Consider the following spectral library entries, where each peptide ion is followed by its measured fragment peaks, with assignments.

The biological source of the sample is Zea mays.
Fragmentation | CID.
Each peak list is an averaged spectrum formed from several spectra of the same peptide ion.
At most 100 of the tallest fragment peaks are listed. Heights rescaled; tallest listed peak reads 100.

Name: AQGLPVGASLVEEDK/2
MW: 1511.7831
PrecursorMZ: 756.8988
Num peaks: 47
200.100 5 b2
257.118 41 b3
299.163 2 int QGL
325.178 8 int PVGA
327.161 5
342.207 40 a4
370.201 32 b4
439.258 2 a5
467.255 8 b5
502.729 7
520.217 11 y4
539.329 3
566.318 11 b6
572.289 32 y11^2+
608.308 2
619.283 7 y5
624.364 8
628.831 4 y12^2+
629.333 8
675.824 5
676.315 6
694.379 8 b8
732.367 5 y6
739.862 7
747.363 4
748.365 12 precursor-NH3^2+
749.348 11
753.400 6
799.397 8
801.380 2 y7-H2O
819.394 14 y7
824.364 3
852.355 2
882.440 7
890.431 9 y8
891.448 6 y8 iso1
912.479 6
947.456 28 y9
997.471 6
1004.463 7
1046.517 9 y10
1082.458 3
1143.572 100 y11
1214.609 4
1256.650 3 y12
1313.683 8 y13
1314.682 8 y13 iso1
Confidence in the match: 99%